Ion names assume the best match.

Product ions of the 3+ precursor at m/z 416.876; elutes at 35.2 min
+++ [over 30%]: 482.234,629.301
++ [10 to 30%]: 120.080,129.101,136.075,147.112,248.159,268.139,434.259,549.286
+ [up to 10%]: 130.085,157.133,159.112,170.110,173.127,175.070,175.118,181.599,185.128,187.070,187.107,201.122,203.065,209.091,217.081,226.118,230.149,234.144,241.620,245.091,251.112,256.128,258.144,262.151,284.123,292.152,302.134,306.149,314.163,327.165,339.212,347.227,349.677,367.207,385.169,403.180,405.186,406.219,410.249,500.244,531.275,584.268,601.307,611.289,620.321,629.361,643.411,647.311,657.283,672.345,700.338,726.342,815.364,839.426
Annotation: y1 (147.112) | y2 (248.159) | y3 (347.227) | y4 (434.259) | y5 (549.286) | y6 (620.321) | b2 (268.139) | b3 (367.207) | b4 (482.234) | b4^2 (241.620) | b5 (629.301) | b6 (700.338) | b7 (815.364) | y1-18 (129.101) | y1-17 (130.085) | y2-18 (230.149) | y5-18 (531.275) | b2-17 (251.112) | b5-18 (611.289) | b5-18^2 (306.149) | a3 (339.212) | a5 (601.307) | a6 (672.345) | internal-SV-28 (159.112) | internal-VT-28 (173.127) | internal-DS-28 (175.070) | internal-AD (187.070) | internal-SV (187.107) | internal-VT (201.122) | internal-DS (203.065) | internal-DSV-18 (284.123) | internal-DSV (302.134) | internal-DSVT (403.180) | Imm-F (120.080)
Leading candidate: E[-18.0106]RVDFADSVTK
Confidence in the match: likely
Competing matches: ERVD[-18.0106]FADSVTK, long shot
Localization is not certain.
Source protein: Unconventional myosin-If (Myo1f, P70248)

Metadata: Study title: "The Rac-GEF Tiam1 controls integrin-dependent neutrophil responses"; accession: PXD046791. The biological source of the sample is Mus musculus. GST-Rac1-G15A pull-down on glutathione beads from fMLP-treated neutrophils; short SDS-PAGE, in-gel trypsin digestion, high-pH reversed-phase fractionation into four fractions (Oasis HLB tips); nanoLC-MS/MS on Orbitrap with FAIMS-Pro. Sample details: material: neutrophils; treatment: fMLP; bait GST-Rac1-G15A; extract: GST-Rac1-G15A pull-down, high-pH reversed-phase fractions. The enzyme used for digestion was trypsin. The peptide ions were fragmented by HCD; the mass spectrometer was Orbitrap Fusion Lumos.